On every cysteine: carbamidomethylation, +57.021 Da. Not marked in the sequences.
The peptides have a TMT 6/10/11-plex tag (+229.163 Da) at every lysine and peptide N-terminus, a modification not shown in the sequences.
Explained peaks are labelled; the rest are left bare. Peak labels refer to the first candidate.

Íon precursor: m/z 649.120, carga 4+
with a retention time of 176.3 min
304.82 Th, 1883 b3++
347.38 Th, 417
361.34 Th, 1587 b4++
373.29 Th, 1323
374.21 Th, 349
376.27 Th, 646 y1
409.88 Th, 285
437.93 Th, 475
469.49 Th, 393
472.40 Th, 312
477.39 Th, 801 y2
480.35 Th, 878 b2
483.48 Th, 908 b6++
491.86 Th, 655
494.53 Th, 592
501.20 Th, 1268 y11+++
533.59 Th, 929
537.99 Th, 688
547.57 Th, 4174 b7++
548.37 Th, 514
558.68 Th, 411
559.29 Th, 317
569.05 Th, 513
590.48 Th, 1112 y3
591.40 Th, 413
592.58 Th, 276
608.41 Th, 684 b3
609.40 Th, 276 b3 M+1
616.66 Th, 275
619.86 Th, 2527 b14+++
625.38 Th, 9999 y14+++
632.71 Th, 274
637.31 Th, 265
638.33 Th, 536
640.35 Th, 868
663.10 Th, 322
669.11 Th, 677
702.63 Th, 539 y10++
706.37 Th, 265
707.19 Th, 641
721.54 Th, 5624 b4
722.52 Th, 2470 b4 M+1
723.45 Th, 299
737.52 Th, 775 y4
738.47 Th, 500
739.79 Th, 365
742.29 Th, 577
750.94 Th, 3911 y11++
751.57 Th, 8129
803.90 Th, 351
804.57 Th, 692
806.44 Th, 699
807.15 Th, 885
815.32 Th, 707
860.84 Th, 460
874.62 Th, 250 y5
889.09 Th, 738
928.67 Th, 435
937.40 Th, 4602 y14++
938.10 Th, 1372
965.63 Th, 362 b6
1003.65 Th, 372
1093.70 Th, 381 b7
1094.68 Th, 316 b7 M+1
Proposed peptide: LHQLPFQPTADELHFLTK, probability 99%
Mods: only the fixed ones | Chemical formula: C116[13C]8H191N27[15N]2O31 | Share of listed intensity explained: 61% | Cleavages seen: 11 of 17 | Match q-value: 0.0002 | Protein: Microtubule-associated serine/threonine-protein kinase 2 (MAST2, Q6P0Q8) | Residues: 258-275 | Organism: Homo sapiens | Order not shown by the fragments: L1-H2, P5-F6, T9-L13

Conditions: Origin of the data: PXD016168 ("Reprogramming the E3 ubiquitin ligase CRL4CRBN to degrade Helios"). Species of origin: Homo sapiens. Conditions of this sample: run type: fraction series; strain: Jurkat; material: cells; health: T-cell acute lymphoblastic leukemia cell line; time: 4 hours; tmt channels: vehicle (DMSO) x3, ALV1 1 µM, ALV2 1 µM; fraction: 22. Proteins were subjected to digestion with trypsin. Mass spectrometer: Orbitrap Fusion Lumos. Fragmentation method: CID. Expect fragment mass errors of up to 0.5 m/z.